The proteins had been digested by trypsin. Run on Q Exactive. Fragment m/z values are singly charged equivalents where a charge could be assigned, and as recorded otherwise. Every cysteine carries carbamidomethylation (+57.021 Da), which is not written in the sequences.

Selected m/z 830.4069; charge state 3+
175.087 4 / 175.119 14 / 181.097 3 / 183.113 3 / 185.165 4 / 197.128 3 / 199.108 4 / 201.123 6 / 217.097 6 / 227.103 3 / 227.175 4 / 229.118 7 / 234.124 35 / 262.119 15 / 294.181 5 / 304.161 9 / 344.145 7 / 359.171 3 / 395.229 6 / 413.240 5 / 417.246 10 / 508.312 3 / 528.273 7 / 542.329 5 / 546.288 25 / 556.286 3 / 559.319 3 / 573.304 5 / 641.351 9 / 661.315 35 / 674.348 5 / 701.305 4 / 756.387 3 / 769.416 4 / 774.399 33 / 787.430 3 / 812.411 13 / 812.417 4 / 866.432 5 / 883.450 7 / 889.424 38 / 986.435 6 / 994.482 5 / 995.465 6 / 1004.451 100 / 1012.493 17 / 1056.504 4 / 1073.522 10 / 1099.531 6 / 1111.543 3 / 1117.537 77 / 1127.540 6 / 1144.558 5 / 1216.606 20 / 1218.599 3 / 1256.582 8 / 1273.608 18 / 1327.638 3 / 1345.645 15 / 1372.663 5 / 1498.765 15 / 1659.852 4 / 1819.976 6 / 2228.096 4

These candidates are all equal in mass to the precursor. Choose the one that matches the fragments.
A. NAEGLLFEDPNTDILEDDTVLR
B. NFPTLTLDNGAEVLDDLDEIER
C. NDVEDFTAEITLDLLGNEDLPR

B fits best. Matched fragment ions of the b and y series: 1 for A, 21 for B and 1 for C.

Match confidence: 0.99
Marked peaks: [(1004.451, "y8"), (1117.537, "y9"), (889.424, "y7"), (234.124, "a2"), (661.315, "y5"), (774.399, "y6"), (546.288, "y4"), (1216.606, "y10"), (1273.608, "b12"), (1345.645, "y11"), (262.119, "b2"), (175.119, "y1"), (1073.522, "b10"), (417.246, "y3"), (304.161, "y2"), (641.351, "int(PTLTLD)"), (1256.582, "b12-NH3"), (344.145, "int(LDD)"), (229.118, "int(LD)"), (528.273, "y4-H2O"), (986.435, "y8-H2O"), (201.123, "int(LD-CO)"), (1127.540, "b11-NH3"), (1099.531, "y9-H2O"), (573.304, "b5"), (1372.663, "b13"), (413.240, "int(PTLT)"), (1144.558, "b11"), (674.348, "b6"), (769.416, "b7-H2O"), (199.108, "int(PT)"), (1056.504, "b10-NH3"), (2228.096, "y20"), (181.097, "int(PT-H2O)"), (1327.638, "y11-H2O"), (787.430, "b7"), (359.171, "b3"), (756.387, "y6-H2O")]